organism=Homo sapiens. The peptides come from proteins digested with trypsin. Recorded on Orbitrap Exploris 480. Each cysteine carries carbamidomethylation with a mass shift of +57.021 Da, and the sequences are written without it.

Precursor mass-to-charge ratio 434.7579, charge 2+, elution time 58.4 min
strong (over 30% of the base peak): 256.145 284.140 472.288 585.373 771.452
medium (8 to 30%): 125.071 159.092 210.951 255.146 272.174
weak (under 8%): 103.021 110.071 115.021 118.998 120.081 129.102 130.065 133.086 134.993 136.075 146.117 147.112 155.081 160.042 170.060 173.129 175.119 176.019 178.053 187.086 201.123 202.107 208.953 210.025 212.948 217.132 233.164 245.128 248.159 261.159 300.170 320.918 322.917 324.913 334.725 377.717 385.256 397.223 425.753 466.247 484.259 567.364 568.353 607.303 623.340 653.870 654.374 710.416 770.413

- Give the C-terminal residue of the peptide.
  R (arginine).

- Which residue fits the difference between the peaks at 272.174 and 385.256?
  Here the gap is 113.082, a match for leucine or isoleucine (L/I) with its residue mass of 113.084.

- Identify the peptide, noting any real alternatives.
  PWISLPR (confidence 99%)

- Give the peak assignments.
  159.092: imm. W, 173.129: int(IS-CO), 175.119: y1, 201.123: int(IS), 255.146: y2-NH3, 256.145: a2, 272.174: y2, 284.140: b2, 300.170: int(WI), 377.717: y6-NH3++, 385.256: y3, 397.223: b3, 425.753: precursor-H2O++, 466.247: b4-H2O, 472.288: y4, 484.259: b4, 567.364: y5-H2O, 585.373: y5, 771.452: y6

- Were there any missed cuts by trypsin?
  No site was missed.

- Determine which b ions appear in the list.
  b2, b3 and b4.

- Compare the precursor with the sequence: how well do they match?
  Theoretical m/z = 434.7556, thus error = +5.3 ppm.

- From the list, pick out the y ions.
  y1, y2, y3, y4, y5 and y6.